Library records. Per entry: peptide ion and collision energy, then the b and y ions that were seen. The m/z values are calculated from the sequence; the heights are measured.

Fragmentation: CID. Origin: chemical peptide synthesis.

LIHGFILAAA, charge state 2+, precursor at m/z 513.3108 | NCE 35
161.092	5	y2+
227.175	2	b2+
232.129	3	y3+
345.213	4	y4+
397.750	2	b7++
400.227	2	y8++
421.256	2	b4+
433.268	32	b8++
458.297	1	y5+
468.787	100	b9++
568.324	2	b5+
681.408	8	b6+
794.492	16	b7+
865.529	41	b8+
936.567	4	b9+

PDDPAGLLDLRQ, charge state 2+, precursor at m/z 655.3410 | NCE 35
213.087	7	b2+
303.178	10	y2+
328.114	53	b3+
407.743	1	y7++
416.262	77	y3+
425.167	4	b4+
491.788	20	y9++
496.204	11	b5+
531.289	38	y4+
549.301	10	y10++
553.225	8	b6+
582.306	41	b11++
644.373	46	y5+
666.309	22	b7+
757.457	18	y6+
779.393	19	b8+
814.478	45	y7+
885.515	14	y8+
894.420	51	b9+
982.568	100	y9+
1007.504	6	b10+
1097.595	23	y10+
1163.605	9	b11+
1212.622	6	y11+

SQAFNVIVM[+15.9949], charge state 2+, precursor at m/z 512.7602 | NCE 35
166.053	37	y1+
216.098	4	b2+
265.122	47	y2+
287.135	6	b3+
378.206	95	y3+
434.203	11	b4+
477.274	34	y4+
548.246	26	b5+
591.317	14	y5+
647.315	100	b6+
738.385	5	y6+
760.399	41	b7+
809.423	6	y7+
859.467	65	b8+

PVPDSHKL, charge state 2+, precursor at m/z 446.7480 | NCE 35
197.128	30	b2+
260.197	1	y2+
348.687	19	y6++
381.201	6	b7++
398.222	2	y7++
409.208	2	b4+
484.288	3	y4+
633.299	1	b6+
696.367	100	y6+

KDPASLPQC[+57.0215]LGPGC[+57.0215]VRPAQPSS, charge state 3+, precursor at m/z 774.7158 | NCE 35
290.135	9	y3+
499.251	3	b5+
555.784	5	b10++
578.282	9	y11++
584.295	6	b11++
586.283	5	y6+
606.793	6	y12++
612.335	11	b6+
661.332	2	b13++
663.335	2	y13++
709.388	2	b7+
741.347	3	b14++
742.384	9	y7+
743.350	6	y14++
790.882	5	b15++
841.453	2	y8+
855.906	21	y16++
868.932	18	b16++
912.448	3	y17++
952.977	4	b18++
955.964	1	y18++
997.477	2	b9+
1001.483	1	y9+
1017.006	100	b19++
1040.009	2	y20++
1058.505	2	y10+
1097.523	2	y21++
1110.561	3	b10+
1155.557	5	y11+
1167.583	4	b11+
1212.579	4	y12+

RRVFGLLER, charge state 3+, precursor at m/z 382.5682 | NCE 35
157.108	10	b2++
175.119	62	y1+
206.643	2	b3++
209.126	6	y3++
265.668	12	y4++
280.177	1	b4++
294.179	2	y5++
304.162	60	y2+
308.688	14	b5++
313.210	3	b2+
365.230	42	b6++
367.713	11	y6++
412.278	1	b3+
417.246	42	y3+
421.772	49	b7++
486.293	100	b8++
495.298	38	y8++
530.330	14	y4+
559.346	1	b4+
587.351	22	y5+
616.368	3	b5+
729.452	2	b6+
734.420	4	y6+
833.488	4	y7+

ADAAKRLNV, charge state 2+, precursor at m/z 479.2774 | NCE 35
187.071	5	b2+
232.129	2	y2+
258.108	9	b3+
315.208	3	y5++
329.146	3	b4+
350.727	8	y6++
363.716	5	b7++
386.245	100	y7++
420.738	36	b8++
443.759	16	y8++
457.241	2	b5+
501.314	12	y4+
613.342	3	b6+
629.409	17	y5+
700.446	9	y6+
726.426	4	b7+
771.484	5	y7+
840.469	1	b8+

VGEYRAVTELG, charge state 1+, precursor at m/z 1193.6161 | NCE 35
605.304	6	b5+
676.341	2	b6+
745.420	1	y7+
775.410	2	b7+
876.457	2	b8+
908.484	100	y8+
1005.500	37	b9+
1037.526	3	y9+
1118.584	11	b10+

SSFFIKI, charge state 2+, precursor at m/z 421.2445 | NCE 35
132.102	18	y1+
175.071	34	b2+
260.197	29	y2+
322.140	12	b3+
334.213	52	y5++
355.697	34	b6++
373.281	24	y3+
377.729	5	y6++
469.208	14	b4+
520.349	54	y4+
582.292	56	b5+
667.418	100	y5+
710.387	53	b6+
754.450	3	y6+

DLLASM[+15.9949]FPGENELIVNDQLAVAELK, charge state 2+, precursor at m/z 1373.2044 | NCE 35
460.277	15	y4+
559.345	10	y5+
630.382	13	y6+
647.307	4	b6+
713.419	2	y13++
743.466	6	y7+
794.375	19	b7+
871.525	9	y8+
891.428	2	b8+
976.520	16	y18++
986.552	14	y9+
1050.055	18	y19++
1077.492	7	b10+
1100.595	67	y10+
1123.572	6	y20++
1167.088	20	y21++
1191.535	3	b11+
1199.663	100	y11+
1202.607	17	y22++
1259.149	3	y23++
1312.747	36	y12+
1315.691	3	y24++
1320.578	9	b12+
1425.831	18	y13+
1433.662	10	b13+
1546.746	24	b14+
1554.874	11	y14+
1645.814	15	b15+
1668.917	19	y15+
1759.857	3	b16+
1797.959	2	y16+
1854.981	4	y17+
1874.884	3	b17+
1952.033	56	y18+

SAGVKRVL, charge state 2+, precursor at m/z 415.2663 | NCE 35
159.076	9	b2+
216.098	14	b3+
231.170	1	y2+
258.187	4	y4++
300.185	7	b6++
307.721	6	y5++
315.166	6	b4+
336.232	100	y6++
349.719	8	b7++
371.750	30	y7++
387.271	14	y3+
515.366	54	y4+
599.362	2	b6+
614.435	8	y5+
671.456	29	y6+